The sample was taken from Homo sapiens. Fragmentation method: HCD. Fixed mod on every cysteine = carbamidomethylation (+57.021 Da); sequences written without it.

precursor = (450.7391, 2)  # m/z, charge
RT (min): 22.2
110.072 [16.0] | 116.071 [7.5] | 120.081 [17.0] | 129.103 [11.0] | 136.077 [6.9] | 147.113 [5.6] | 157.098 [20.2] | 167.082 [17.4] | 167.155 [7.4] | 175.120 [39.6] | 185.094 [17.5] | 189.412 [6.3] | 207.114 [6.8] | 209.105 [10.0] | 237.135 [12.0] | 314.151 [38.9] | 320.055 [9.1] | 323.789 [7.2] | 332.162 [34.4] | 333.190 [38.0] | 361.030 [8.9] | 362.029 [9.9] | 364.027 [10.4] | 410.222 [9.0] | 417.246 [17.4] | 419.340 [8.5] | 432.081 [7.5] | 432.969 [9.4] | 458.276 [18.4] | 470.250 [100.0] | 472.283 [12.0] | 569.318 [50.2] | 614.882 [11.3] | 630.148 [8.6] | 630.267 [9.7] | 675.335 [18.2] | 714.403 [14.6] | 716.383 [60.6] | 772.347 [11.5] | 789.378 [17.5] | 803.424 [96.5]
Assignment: PSFVHASR, 99%
Formula: C40H61N13O11
Theoretical neutral mass: 899.4613 Da
Intensity explained: 68%
Cleavages seen: 6 of 7
Precursor neutral mass: 899.464 Da
Annotated peaks: y4 470.250, y7 803.424, y6 716.383, y5 569.318, y1 175.120, b3-H2O 314.151, y3 333.190, b3 332.162, a2 157.098, b2 185.094, b2-H2O 167.082, immonium F 120.081, immonium H 110.072, internal VH 237.135, internal HA 209.105